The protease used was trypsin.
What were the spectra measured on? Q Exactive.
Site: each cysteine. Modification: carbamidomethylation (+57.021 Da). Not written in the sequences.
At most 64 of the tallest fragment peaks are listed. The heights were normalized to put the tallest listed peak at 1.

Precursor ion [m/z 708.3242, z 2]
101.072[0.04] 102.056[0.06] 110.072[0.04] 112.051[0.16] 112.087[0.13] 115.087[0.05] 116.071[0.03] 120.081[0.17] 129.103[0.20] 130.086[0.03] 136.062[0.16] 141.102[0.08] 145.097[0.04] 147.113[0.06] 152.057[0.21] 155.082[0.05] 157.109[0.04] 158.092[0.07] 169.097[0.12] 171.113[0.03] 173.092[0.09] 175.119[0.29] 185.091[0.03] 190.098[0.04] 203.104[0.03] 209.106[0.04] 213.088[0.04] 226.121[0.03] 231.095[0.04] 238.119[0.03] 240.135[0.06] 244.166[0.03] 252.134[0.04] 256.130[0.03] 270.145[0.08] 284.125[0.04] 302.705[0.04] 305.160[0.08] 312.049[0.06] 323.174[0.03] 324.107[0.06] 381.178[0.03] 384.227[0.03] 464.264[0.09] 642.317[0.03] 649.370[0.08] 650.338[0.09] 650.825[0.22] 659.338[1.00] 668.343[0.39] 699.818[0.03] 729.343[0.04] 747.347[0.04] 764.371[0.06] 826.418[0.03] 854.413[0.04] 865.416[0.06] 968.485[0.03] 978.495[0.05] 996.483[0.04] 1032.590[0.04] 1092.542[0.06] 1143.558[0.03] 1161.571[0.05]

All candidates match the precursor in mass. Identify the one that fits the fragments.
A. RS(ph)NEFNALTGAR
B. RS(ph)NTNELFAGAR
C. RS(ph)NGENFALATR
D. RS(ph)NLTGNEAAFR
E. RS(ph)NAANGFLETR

D, i.e. RS(ph)NLTGNEAAFR. Matched b and y fragment ions: 4 for A, 4 for B, 4 for C, 7 for D and 4 for E.

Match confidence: very high
Peak assignments:
- E immonium, 102.056
- R-NH3 immonium, 112.087
- F immonium, 120.081
- y1-H2O, 157.109
- y1-NH3, 158.092
- y1, 175.119
- y2-NH3, 305.160
- b2, 324.107
- y4, 464.264
- p-H3PO4++, 659.338
- p-NH3++, 699.818
- y7-NH3, 747.347
- y7, 764.371
- b8-H3PO4, 854.413
- y8, 865.416
- y9, 978.495
- b10-H3PO4, 996.483
- y10, 1092.542
- b11-H3PO4, 1143.558
- y11-H3PO4, 1161.571